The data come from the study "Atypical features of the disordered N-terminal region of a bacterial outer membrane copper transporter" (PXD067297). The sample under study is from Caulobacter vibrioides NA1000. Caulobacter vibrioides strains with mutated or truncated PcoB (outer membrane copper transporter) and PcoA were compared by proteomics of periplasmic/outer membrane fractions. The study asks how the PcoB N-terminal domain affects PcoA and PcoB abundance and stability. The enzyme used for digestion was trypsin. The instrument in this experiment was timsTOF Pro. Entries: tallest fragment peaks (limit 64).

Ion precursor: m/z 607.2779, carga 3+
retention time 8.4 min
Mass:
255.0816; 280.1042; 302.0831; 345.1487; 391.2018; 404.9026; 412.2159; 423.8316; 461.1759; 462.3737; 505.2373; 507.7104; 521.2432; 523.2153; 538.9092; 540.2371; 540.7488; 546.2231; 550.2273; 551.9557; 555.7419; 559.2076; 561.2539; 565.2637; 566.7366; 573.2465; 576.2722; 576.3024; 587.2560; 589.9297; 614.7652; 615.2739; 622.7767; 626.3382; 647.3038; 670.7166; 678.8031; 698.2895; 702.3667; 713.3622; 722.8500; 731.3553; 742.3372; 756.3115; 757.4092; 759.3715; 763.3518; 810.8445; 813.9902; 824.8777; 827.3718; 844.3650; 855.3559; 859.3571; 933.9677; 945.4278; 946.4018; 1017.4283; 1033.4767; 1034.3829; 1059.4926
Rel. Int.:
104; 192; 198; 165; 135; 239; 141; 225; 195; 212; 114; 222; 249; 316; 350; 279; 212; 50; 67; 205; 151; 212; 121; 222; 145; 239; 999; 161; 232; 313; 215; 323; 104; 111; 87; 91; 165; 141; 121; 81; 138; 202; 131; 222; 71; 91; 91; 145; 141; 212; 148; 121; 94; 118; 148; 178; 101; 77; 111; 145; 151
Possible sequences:
1. DGEGQKTAGTNNAANTDR | 90%
Mods: none | Molecular formula: C69H114N26O32 | Backbone bonds with an ion: 8 of 17 | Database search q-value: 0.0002 | Protein match: TonB-dependent outer membrane channel HutA (hutA, A0A0H3CA06) | Species: Caulobacter vibrioides | Precursor neutral mass: 1818.812 Da | Order not fixed by the main ion series: D1-G4, Q5-K6, T7-A8, N15-R18
Annotation:
505.2373 y4
576.2722 y5
587.2560 b12^2+
615.2739 b6
622.7767 b13^2+
647.3038 y6
722.8500 y14-NH3^2+
731.3553 y14^2+
844.3650 b9
945.4278 b10
1033.4767 y10